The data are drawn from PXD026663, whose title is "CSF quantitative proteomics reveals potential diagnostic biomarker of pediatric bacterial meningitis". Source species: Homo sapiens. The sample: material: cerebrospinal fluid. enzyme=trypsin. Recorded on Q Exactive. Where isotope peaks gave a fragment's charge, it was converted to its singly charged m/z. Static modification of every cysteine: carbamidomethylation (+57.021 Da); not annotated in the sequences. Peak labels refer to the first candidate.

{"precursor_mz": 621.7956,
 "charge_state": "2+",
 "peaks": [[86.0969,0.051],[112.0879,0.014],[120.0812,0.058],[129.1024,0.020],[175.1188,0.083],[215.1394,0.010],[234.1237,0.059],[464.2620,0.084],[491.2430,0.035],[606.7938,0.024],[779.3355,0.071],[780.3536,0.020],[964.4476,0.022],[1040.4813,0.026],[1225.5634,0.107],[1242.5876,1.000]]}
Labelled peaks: 175.1188 [y1 +R]; 464.2620 [y4 +AAF]; 491.2430 [y9^2]; 779.3355 [b7]; 780.3536 [y7-NH3]; 964.4476 [y9-NH3]; 234.1237 [a2]; 1242.5876 [precursor]; 112.0879 [immonium R-NH3]; 120.0812 [immonium F]
Interpretation: NFPSPVDAAFR, carrying a sodium ion in place of a proton (+21.982 Da) at an undetermined site (40%) or anything else (60%)